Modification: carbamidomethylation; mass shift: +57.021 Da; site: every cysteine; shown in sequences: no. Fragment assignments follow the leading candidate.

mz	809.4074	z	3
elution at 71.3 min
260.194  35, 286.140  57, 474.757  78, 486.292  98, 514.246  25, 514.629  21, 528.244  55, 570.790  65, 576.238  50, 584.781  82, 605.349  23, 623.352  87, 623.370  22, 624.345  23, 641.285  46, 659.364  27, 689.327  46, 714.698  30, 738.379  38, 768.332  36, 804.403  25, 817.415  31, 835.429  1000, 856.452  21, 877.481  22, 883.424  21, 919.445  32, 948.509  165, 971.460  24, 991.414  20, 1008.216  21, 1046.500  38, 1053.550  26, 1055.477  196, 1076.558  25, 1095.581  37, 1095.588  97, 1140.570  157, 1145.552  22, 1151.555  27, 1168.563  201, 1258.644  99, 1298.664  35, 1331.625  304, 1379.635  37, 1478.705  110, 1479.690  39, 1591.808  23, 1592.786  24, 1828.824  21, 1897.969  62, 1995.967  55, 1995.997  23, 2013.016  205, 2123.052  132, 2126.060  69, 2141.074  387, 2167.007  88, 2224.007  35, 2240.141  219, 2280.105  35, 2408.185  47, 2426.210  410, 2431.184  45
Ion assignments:
| m/z | ion |
|---|---|
| 260.194 | y2 +LK |
| 486.292 | y4 +PE |
| 623.352 | y5 +H |
| 738.379 | y6 +D |
| 835.429 | y7 +P |
| 948.509 | y8 +L |
| 474.757 | y8^2 |
| 1095.581 | y9 +F |
| 1258.644 | y10 +Y |
| 1897.969 | y15 |
| 2013.016 | y16 +D |
| 2141.074 | y17 +Q |
| 2240.141 | y18 +V |
| 286.140 | b3 +DAV |
| 1055.477 | b9 |
| 528.244 | b9^2 |
| 1168.563 | b10 +I |
| 584.781 | b10^2 |
| 1331.625 | b11 +Y |
| 1478.705 | b12 +F |
| 2167.007 | b18 |
| 2280.105 | b19 +L |
| 605.349 | y5-H2O |
| 817.415 | y7-H2O |
| 1995.997 | y16-NH3 |
| 2123.052 | y17-H2O |
| 1140.570 | a10 |
| 2426.210 | precursor |
| 576.238 | int PDHPE |
| 689.327 | int PDHPEL |
Proposed peptide: DAVQDFLHEIYFLPDHPELK
Probability: 0.99
Alternatives: n/a
Monoisotopic mass: 2425.1954 Da; Intensity explained: 80%; Cleavages seen: 14 of 19; Source protein: Serine/threonine-protein kinase ATR (ATR, Q13535); Position in protein: 1243-1262; Species: Homo sapiens; Neutral mass: 2425.200 Da; Order not shown by the fragments: D1-A2, F6-E9, P17-E18

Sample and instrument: The sample is from Homo sapiens. Sample conditions: strain: FreeStyle 293-F; material: cells; treatment: biotinylated GCGR agonist; dose: 1 µM; time: 10 min. Protein cleavage by trypsin.